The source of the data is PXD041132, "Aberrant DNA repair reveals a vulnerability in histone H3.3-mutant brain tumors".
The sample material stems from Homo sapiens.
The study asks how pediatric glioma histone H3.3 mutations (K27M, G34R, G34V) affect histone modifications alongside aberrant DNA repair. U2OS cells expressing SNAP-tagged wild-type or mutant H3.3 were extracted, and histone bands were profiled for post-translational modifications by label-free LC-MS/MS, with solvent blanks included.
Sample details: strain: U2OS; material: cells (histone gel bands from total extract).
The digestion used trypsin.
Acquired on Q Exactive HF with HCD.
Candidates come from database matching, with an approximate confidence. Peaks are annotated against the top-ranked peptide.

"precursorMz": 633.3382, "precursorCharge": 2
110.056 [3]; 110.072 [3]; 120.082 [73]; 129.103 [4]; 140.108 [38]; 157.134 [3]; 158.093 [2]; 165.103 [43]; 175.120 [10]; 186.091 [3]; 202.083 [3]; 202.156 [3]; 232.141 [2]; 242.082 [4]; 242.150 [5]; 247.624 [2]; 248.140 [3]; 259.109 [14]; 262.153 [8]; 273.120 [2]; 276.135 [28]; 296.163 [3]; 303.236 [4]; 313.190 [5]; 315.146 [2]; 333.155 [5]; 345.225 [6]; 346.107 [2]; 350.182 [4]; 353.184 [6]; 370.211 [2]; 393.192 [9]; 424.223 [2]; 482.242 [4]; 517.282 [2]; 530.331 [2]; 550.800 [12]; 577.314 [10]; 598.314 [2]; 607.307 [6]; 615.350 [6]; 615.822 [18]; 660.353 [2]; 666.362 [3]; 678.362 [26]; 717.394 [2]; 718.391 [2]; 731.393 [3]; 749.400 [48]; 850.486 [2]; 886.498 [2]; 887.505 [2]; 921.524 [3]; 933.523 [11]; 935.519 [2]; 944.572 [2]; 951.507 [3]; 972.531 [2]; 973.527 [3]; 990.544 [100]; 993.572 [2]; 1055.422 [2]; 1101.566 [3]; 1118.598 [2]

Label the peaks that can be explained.
  175.120 y1
  262.153 y2
  393.192 y3
  577.314 y4
  678.362 y5
  749.400 y6
  933.523 y7
  990.544 y8
  1118.598 y9
  276.135 b2
  333.155 b3
  517.282 b4
  158.093 y1-NH3
  660.353 y5-H2O
  731.393 y6-H2O
  972.531 y8-H2O
  1101.566 y9-NH3
  550.800 y9-H2O++
  259.109 b2-NH3
  315.146 b3-H2O
  248.140 a2
  242.150 internal GK[Propionyl]
  313.190 internal GK[Propionyl]A
  370.211 internal QGK[Propionyl]
  120.082 imm(F)

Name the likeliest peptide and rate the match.
FQGK[Propionyl]ATK[Propionyl]MSR
Probability correct: 90%

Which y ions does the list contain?
y1, y2, y3, y4, y5, y6, y7, y8 and y9.

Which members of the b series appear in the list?
b2, b3 and b4.

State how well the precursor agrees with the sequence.
The calculated m/z equals 633.3372; accordingly, the error equals +1.6 ppm.

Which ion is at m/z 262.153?
It is y2 at m/z 262.153: the last 2 residues (SR), charge 1+.